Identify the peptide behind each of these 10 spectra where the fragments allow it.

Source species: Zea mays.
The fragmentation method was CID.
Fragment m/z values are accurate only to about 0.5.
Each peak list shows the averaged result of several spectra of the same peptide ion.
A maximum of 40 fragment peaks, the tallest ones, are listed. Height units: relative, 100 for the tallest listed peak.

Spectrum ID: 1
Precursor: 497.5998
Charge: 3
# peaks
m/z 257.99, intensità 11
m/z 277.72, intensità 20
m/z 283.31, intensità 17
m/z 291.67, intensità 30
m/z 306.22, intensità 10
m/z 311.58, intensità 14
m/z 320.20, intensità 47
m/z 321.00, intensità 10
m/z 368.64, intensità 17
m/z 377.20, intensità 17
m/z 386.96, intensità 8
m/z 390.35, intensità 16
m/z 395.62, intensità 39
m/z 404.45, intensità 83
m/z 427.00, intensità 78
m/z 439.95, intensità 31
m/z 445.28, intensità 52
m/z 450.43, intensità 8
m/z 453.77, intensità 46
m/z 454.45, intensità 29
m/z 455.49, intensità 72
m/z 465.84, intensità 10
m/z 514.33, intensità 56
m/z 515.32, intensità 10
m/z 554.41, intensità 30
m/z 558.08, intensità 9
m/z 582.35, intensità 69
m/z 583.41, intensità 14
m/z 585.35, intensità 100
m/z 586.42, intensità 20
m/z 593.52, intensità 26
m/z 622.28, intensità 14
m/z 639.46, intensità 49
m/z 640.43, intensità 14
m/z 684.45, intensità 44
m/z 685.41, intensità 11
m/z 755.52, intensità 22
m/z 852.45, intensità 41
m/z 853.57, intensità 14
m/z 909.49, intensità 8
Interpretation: (tmt)-TNHGPAVAHAMR (prob. 0.99)
Modified residues: a TMT 6/10/11-plex tag on the N-terminus
Chemical formula: C60[13C]4H104N21[15N]O17S
Matched intensity: 84%
Order not shown by the fragments: T1-N2
Fragment annotation: 291.67: b3 2+; 306.22: y2; 320.20: b4 2+; 377.20: y3; 404.45: b6 2+; 427.00: y8 2+; 439.95: b11 3+; 445.28: b2; 453.77: b7 2+; 455.49: y9 2+; 514.33: y4; 515.32: y4 isotope; 554.41: a3; 558.08: b9 2+; 582.35: b3; 583.41: b3 isotope; 585.35: y5; 586.42: y5 isotope; 593.52: b10 2+; 622.28: b4-NH3; 639.46: b4; 640.43: b4 isotope; 684.45: y6; 685.41: y6 isotope; 755.52: y7; 852.45: y8; 853.57: y8 isotope; 909.49: y9

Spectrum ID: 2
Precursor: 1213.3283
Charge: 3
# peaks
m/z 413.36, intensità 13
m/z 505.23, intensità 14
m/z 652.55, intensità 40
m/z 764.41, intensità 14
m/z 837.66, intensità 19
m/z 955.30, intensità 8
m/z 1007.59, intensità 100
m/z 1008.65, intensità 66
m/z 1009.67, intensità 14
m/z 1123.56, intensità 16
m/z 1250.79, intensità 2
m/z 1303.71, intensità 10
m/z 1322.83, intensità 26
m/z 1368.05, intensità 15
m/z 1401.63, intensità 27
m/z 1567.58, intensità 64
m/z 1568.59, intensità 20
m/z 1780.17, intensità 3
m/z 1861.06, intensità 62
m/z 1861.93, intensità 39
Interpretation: (tmt)-M(ox)GAPPK(tmt)PDVPVITPQELAEADGILFGFPTR (prob. 0.60)
Fragment annotation: 505.23: b3; 837.66: y7; 1007.59: y9; 1008.65: y9 isotope; 1123.56: b17 2+; 1250.79: b8-H2O; 1322.83: y12; 1368.05: b9; 1401.63: b23 2+; 1567.58: y27 2+; 1861.06: y17; 1861.93: y17 isotope

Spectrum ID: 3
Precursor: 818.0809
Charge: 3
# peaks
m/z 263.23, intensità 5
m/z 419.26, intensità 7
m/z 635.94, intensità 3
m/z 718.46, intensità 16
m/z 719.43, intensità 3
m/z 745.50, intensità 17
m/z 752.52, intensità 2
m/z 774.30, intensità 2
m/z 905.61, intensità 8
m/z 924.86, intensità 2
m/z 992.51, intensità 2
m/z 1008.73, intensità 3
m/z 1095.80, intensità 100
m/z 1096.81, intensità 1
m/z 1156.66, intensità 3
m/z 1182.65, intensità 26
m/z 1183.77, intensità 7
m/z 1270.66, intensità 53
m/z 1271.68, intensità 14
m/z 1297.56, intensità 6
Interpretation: (tmt)-GVFIVC(cam)SYDPPGNVNGQRPF (prob. 0.90)
Modified residues: a TMT 6/10/11-plex tag on the N-terminus and carbamidomethylation on C6
Chemical formula: C108[13C]4H167N28[15N]O31S
Matched intensity: 98%
Order not shown by the fragments: G1-V5, P10-V14, G16-Q17, P19-F20
Fragment annotation: 263.23: y2; 419.26: y3; 635.94: b9 2+; 718.46: y6; 719.43: y6 isotope; 745.50: b5; 752.52: b12-H2O 2+; 774.30: y14 2+; 905.61: b6; 924.86: b15 2+; 992.51: b7; 1008.73: b17-H2O 2+; 1095.80: b18 2+; 1182.65: y11; 1183.77: y11 isotope; 1270.66: b9; 1271.68: b9 isotope; 1297.56: y12

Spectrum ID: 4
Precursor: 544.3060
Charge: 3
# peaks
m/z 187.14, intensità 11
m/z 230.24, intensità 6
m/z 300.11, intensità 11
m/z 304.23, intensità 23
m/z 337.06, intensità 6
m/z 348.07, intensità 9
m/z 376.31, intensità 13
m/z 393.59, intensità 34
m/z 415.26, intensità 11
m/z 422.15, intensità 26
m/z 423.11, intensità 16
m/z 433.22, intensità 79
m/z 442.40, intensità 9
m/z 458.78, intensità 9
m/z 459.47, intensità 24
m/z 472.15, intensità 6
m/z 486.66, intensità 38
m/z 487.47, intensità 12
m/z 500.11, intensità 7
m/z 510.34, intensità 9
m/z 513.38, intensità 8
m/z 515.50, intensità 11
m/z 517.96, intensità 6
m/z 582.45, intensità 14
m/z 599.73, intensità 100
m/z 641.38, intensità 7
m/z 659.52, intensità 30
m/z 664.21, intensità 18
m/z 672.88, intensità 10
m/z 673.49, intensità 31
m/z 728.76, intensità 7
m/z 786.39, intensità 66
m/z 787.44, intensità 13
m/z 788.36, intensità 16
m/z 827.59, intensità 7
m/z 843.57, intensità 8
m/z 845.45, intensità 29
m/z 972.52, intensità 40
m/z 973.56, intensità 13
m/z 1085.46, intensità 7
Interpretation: (tmt)-VIAC(cam)IGELLEER (prob. 0.99)
Modified residues: a TMT 6/10/11-plex tag on the N-terminus and carbamidomethylation on C4
Chemical formula: C68[13C]4H124N17[15N]O22S
Matched intensity: 73%
Order not shown by the fragments: V1-I2
Fragment annotation: 304.23: y2; 415.26: y3-H2O; 422.15: b6 2+; 433.22: y3; 442.40: b2; 486.66: b7 2+; 513.38: b3; 599.73: b9 2+; 641.38: y5-H2O; 659.52: y5; 664.21: b10 2+; 673.49: b4; 728.76: b11 2+; 786.39: b5; 787.44: b5 isotope; 788.36: y6; 827.59: y7-H2O; 843.57: b6; 845.45: y7; 972.52: b7; 973.56: b7 isotope; 1085.46: b8

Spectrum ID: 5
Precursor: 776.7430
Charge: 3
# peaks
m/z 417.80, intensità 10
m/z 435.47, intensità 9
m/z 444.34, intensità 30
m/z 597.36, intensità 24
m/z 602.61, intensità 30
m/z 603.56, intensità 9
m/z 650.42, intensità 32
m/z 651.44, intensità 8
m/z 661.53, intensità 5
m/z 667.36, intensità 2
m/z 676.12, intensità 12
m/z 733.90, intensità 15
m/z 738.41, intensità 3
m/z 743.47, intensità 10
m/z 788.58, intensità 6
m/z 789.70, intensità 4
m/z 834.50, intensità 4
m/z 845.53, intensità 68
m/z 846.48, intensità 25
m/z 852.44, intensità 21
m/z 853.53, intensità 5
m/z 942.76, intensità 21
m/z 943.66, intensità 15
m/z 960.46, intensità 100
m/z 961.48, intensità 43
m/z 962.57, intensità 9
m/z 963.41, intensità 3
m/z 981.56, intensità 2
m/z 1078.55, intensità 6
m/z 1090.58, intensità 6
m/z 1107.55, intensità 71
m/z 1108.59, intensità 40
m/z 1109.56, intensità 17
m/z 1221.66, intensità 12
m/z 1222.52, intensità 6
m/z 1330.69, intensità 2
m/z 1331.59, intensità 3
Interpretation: (tmt)-GLLHSDQQLFN(deam)GGATDGLVR (prob. 0.90)
Modified residues: a TMT 6/10/11-plex tag on the N-terminus and deamidation on N11
Chemical formula: C98[13C]4H163N28[15N]O33
Matched intensity: 70%
From protein: Peroxidase 70 (PER70, A5H452)
Order not shown by the fragments: G1-H4, S5-D6, Q7-L9, G13-D16, G17-R20
Fragment annotation: 417.80: b6-H2O 2+; 444.34: y4; 650.42: b4; 651.44: b4 isotope; 676.12: b10-H2O 2+; 788.58: y8; 834.50: b6-H2O; 845.53: y9; 846.48: y9 isotope; 852.44: b6; 853.53: b6 isotope; 942.76: b16 2+; 960.46: y10; 961.48: y10 isotope; 1107.55: y11; 1221.66: b9; 1222.52: b9 isotope; 1330.69: y13-H2O; 1331.59: y13-NH3

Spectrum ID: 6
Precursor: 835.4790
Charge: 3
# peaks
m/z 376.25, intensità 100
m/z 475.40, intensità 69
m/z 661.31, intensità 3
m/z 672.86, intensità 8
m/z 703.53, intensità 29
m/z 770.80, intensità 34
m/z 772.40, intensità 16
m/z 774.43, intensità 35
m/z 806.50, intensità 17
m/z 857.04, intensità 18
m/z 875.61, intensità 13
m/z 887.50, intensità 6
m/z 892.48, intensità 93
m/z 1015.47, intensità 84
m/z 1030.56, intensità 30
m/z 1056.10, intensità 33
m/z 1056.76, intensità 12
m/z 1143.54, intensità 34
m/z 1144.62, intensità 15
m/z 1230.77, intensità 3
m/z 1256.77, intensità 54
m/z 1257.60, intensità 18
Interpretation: (tmt)-GLLSSDEVLLTGSGATADLVK(tmt) (prob. 0.90)
Modified residues: a TMT 6/10/11-plex tag on the N-terminus and a TMT 6/10/11-plex tag on K21
Chemical formula: C104[13C]8H192N24[15N]2O37
Matched intensity: 95%
Order not shown by the fragments: G1-V8, T11-A15, D18-L19
Fragment annotation: 376.25: y1; 475.40: y2; 672.86: y12-NH3 2+ or y12-H2O 2+; 703.53: y4; 770.80: b14-H2O 2+; 774.43: y5; 806.50: b15-H2O 2+; 857.04: b16-H2O 2+; 875.61: y6; 892.48: b17-H2O 2+; 1015.47: b19 2+; 1030.56: b8; 1056.10: b20-H2O 2+; 1143.54: b9; 1144.62: b9 isotope; 1230.77: y11-H2O; 1256.77: b10; 1257.60: b10 isotope

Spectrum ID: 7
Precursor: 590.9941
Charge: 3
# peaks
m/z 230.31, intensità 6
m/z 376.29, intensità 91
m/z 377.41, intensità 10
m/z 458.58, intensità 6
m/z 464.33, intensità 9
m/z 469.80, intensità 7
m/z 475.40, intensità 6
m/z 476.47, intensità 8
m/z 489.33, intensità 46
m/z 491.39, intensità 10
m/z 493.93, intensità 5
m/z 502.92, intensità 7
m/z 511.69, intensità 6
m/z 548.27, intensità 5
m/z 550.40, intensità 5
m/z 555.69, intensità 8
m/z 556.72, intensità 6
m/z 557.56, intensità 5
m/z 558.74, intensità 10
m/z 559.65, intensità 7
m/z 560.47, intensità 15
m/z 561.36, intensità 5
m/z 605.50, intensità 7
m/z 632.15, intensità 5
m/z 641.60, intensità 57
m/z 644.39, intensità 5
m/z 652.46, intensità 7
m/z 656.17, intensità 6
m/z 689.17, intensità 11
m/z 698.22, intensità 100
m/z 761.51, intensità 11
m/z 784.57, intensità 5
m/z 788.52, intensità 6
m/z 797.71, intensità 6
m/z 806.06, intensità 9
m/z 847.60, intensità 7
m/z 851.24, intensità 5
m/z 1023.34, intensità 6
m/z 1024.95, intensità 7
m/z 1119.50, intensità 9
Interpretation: (tmt)-AYPTVNEDYLK(tmt) (prob. 0.99)
Modified residues: a TMT 6/10/11-plex tag on the N-terminus and a TMT 6/10/11-plex tag on K11
Chemical formula: C76[13C]8H129N15[15N]2O24
Matched intensity: 70%
Order not shown by the fragments: A1-Y2, N6-E7
Fragment annotation: 376.29: y1; 377.41: y1 isotope; 464.33: b2; 489.33: y2; 493.93: b7-H2O 2+; 502.92: b7 2+; 555.69: y7 2+; 560.47: b8 2+; 561.36: b3; 641.60: b9 2+; 644.39: b4-H2O; 652.46: y3; 698.22: b10 2+; 761.51: b5; 1119.50: b8

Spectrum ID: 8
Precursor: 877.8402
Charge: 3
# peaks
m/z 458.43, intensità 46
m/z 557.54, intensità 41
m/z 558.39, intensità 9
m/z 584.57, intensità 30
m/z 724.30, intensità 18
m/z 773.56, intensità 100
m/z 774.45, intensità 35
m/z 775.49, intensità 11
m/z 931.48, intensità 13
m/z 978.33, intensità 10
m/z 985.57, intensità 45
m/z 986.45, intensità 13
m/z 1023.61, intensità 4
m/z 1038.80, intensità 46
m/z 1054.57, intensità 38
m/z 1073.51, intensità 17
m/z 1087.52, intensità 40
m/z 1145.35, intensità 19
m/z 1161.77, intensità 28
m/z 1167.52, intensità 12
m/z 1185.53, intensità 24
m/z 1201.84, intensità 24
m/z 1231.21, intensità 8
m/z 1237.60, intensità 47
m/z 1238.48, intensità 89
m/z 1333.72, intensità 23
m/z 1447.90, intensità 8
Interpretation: (tmt)-IDVSEPDSILATVEEAK(tmt)K(tmt) (prob. 0.90)
Modified residues: a TMT 6/10/11-plex tag on the N-terminus, a TMT 6/10/11-plex tag on K17 and a TMT 6/10/11-plex tag on K18
Chemical formula: C108[13C]12H202N23[15N]3O38
Matched intensity: 65%
Order not shown by the fragments: S4-E5, P6-D7, S8-I9, A11-T12, V13-K18
Fragment annotation: 458.43: b2; 557.54: b3; 558.39: b3 isotope; 584.57: b9-H2O 2+; 724.30: y9 2+; 773.56: b5; 774.45: b5 isotope; 985.57: b7; 986.45: b7 isotope; 1054.57: b8-H2O; 1087.52: y16 2+; 1145.35: y17 2+; 1161.77: y6; 1167.52: b9-H2O; 1185.53: b9; 1333.72: y8

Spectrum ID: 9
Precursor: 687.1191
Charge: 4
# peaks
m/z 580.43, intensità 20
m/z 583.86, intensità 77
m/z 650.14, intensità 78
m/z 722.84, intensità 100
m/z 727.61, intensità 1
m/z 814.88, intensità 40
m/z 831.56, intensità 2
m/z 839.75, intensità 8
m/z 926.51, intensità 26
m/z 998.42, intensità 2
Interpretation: (tmt)-HK(tmt)EHLGEM(ox)GALAAGAFALYER (prob. 0.90)
Modified residues: a TMT 6/10/11-plex tag on the N-terminus, a TMT 6/10/11-plex tag on K2 and oxidation on M8
Chemical formula: C117[13C]8H195N31[15N]2O34S
Matched intensity: 98%
Order not shown by the fragments: H1-L11, G14-A15, F16-A17, L18-Y19, E20-R21
Fragment annotation: 580.43: y4; 583.86: b12 3+; 650.14: b15 3+; 722.84: b17 3+; 814.88: b19 3+; 839.75: b11 2+; 926.51: y8

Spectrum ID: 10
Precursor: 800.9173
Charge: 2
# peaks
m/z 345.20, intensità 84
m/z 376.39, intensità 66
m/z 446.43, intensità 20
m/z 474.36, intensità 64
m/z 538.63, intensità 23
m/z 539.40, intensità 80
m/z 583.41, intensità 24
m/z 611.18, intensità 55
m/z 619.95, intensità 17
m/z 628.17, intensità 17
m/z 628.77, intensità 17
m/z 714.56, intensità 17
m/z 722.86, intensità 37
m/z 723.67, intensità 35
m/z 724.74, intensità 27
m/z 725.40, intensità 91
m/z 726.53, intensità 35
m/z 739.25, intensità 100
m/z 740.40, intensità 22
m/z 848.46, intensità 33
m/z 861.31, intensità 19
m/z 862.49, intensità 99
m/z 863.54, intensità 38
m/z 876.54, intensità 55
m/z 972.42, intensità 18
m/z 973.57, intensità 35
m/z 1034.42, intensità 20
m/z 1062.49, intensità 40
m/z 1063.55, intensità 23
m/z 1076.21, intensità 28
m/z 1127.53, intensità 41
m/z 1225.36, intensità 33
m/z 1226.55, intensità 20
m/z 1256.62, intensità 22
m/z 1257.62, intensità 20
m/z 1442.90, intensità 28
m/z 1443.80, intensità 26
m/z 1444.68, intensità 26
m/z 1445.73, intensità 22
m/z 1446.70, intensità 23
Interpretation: (tmt)-DEHQHWYK(tmt) (prob. 0.99)
Modified residues: a TMT 6/10/11-plex tag on the N-terminus and a TMT 6/10/11-plex tag on K8
Chemical formula: C68[13C]8H107N17[15N]2O19
Matched intensity: 72%
Order not shown by the fragments: none
Fragment annotation: 345.20: b1; 376.39: y1; 446.43: a2; 474.36: b2; 539.40: y2; 583.41: a3; 611.18: b3; 619.95: y7-H2O 2+; 628.77: y7 2+; 725.40: y3; 726.53: y3 isotope; 739.25: b4; 740.40: b4 isotope; 862.49: y4; 863.54: y4 isotope; 876.54: b5; 1034.42: a6; 1062.49: b6; 1063.55: b6 isotope; 1127.53: y6; 1225.36: b7; 1226.55: b7 isotope; 1256.62: y7; 1257.62: y7 isotope